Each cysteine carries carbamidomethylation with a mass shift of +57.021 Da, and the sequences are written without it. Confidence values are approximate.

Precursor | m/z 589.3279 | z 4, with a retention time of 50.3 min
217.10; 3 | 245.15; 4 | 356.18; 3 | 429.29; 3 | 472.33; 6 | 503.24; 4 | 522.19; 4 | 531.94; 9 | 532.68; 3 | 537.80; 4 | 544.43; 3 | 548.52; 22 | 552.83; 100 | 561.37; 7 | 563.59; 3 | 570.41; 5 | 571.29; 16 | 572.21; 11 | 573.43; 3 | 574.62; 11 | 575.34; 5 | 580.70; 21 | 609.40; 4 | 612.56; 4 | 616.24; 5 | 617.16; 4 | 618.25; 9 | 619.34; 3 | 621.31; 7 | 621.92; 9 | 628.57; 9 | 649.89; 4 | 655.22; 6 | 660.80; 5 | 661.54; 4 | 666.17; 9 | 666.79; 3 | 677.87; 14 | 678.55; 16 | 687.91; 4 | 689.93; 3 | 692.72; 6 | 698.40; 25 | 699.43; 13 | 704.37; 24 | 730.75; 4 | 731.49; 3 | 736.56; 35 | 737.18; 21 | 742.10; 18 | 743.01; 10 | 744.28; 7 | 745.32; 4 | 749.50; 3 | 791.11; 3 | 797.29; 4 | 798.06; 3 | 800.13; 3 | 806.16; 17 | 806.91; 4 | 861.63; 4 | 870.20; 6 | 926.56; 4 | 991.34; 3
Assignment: FPEEIQQQIVRETFHLVLK
How sure: 99%
Molecular formula: C109H172N28O30
Calculated mass: 2353.2794 Da
Mass error: +1.3 ppm
Residues whose order the peaks leave open: I9-E12, V17-K19
Matched peaks:
217.10; 3 = a2 | 245.15; 4 = b2 | 356.18; 3 = b3-H2O | 429.29; 3 = n/a | 472.33; 6 = y4 | 503.24; 4 = b4 | 522.19; 4 = n/a | 531.94; 9 = n/a | 532.68; 3 = n/a | 537.80; 4 = n/a | 544.43; 3 = n/a | 548.52; 22 = b9-H2O++ | 552.83; 100 = n/a | 561.37; 7 = n/a | 563.59; 3 = n/a | 570.41; 5 = n/a | 571.29; 16 = n/a | 572.21; 11 = n/a | 573.43; 3 = n/a | 574.62; 11 = n/a | 575.34; 5 = n/a | 580.70; 21 = y14+++ | 609.40; 4 = y5 | 612.56; 4 = n/a | 616.24; 5 = b5 | 617.16; 4 = n/a | 618.25; 9 = y15+++ | 619.34; 3 = n/a | 621.31; 7 = n/a | 621.92; 9 = n/a | 628.57; 9 = b15+++ | 649.89; 4 = n/a | 655.22; 6 = n/a | 660.80; 5 = n/a | 661.54; 4 = n/a | 666.17; 9 = b16+++ | 666.79; 3 = n/a | 677.87; 14 = y11++ | 678.55; 16 = n/a | 687.91; 4 = n/a | 689.93; 3 = n/a | 692.72; 6 = n/a | 698.40; 25 = n/a | 699.43; 13 = n/a | 704.37; 24 = y17+++ | 730.75; 4 = n/a | 731.49; 3 = n/a | 736.56; 35 = y18+++ | 737.18; 21 = n/a | 742.10; 18 = y12++ | 743.01; 10 = n/a | 744.28; 7 = b6 | 745.32; 4 = b6 isotope | 749.50; 3 = b12++ | 791.11; 3 = n/a | 797.29; 4 = n/a | 798.06; 3 = n/a | 800.13; 3 = b13++ | 806.16; 17 = y13++ | 806.91; 4 = n/a | 861.63; 4 = n/a | 870.20; 6 = y14++ | 926.56; 4 = y15++ | 991.34; 3 = n/a

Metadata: Recorded for this sample: run type: standard; material: synthetic tryptic peptide pool. Spectra were recorded on Orbitrap Fusion ETD using CID fragmentation. Fragments were measured at unit resolution, so match them within 0.5 m/z. No biological sample was used; the peptides were synthesised.